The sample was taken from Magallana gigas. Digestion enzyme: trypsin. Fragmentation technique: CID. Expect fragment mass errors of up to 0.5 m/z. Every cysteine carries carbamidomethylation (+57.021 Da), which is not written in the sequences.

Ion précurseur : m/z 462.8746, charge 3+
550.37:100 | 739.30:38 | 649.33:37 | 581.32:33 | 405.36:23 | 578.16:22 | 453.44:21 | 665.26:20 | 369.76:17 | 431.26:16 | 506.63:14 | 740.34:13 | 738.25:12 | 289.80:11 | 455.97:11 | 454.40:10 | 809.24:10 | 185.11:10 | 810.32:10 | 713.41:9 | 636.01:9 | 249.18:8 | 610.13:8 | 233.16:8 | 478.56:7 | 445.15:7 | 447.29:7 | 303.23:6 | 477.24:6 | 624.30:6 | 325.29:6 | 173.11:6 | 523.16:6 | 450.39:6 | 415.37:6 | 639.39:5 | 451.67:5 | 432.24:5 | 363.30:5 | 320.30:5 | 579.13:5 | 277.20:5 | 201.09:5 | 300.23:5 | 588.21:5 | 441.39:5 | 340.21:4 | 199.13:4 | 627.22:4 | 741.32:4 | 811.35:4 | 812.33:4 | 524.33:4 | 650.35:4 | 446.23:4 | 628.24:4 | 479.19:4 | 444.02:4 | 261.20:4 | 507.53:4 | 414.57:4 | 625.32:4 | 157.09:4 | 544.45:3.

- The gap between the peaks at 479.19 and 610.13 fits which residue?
  Between the peaks lies a gap of 130.94, matching methionine (M), for which the residue mass is 131.04.

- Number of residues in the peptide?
  Length: 11 residues.

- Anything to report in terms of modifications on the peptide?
  No, none to report.

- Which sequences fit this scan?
  YEADMQAFQQR
ID confidence: confident

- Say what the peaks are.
  y1-H2O (157.09), y4(2+) (289.80), y2 (303.23), y5(2+) (325.29), b6(2+) (369.76), b7(2+) (405.36), y3 (431.26), y3 iso1 (432.24), b4 (479.19), y4 (578.16), y4 iso1 (579.13), b5 (610.13), y5 (649.33), y5 iso1 (650.35), b6 (738.25), b7 (809.24)

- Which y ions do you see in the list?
  y2, y3, y4 and y5.

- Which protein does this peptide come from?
  Septin (CGI_10022558, K1QND2), residues 448 to 458; number of other genes with the same peptide: 3.